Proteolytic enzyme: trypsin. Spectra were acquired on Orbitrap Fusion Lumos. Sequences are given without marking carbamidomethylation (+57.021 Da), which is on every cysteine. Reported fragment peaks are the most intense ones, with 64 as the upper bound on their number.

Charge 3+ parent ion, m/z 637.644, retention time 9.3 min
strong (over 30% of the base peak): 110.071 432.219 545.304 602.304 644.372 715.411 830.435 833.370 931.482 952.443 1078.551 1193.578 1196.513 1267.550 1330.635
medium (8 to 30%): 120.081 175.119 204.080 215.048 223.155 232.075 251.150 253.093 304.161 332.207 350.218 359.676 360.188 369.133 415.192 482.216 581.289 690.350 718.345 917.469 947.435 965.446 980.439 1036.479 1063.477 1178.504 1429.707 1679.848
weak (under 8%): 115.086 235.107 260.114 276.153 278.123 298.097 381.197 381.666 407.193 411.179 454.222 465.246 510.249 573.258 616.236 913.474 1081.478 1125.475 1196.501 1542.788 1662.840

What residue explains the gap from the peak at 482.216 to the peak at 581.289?
With a residue mass of 99.068, valine (V) matches the gap of 99.073.

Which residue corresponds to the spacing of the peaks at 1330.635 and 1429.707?
A residue mass of 99.068, that of valine (V), matches the observed gap of 99.072.

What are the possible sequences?
1) ACHLVHDFTDAVIQER	99%

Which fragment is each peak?
833.370 b7, 545.304 y4, 830.435 y7, 715.411 y6, 931.482 y8, 1196.513 b10, 644.372 y5, 1330.635 y11, 432.219 y3, 110.071 imm(H), 1193.578 y10, 1078.551 y9, 952.443 a8, 1267.550 b11, 369.133 b3, 175.119 y1, 1679.848 y14, 482.216 b4, 581.289 b5, 980.439 b8, 690.350 a6, 232.075 b2, 1178.504 b10-H2O, 120.081 imm(F), 251.150 int. HL, 253.093 int. HD, 350.218 int. HLV, 1063.477 b9-H2O, 359.676 b6²⁺, 204.080 a2, 415.192 y3-NH3, 1429.707 y12, 223.155 int. HL-CO, 718.345 b6, 304.161 y2, 1081.478 b9, 465.246 int. LVHD, 1542.788 y13, 510.249 int. CHLV, 913.474 y8-H2O, 298.097 int. CH, 411.179 int. CHL, 454.222 a4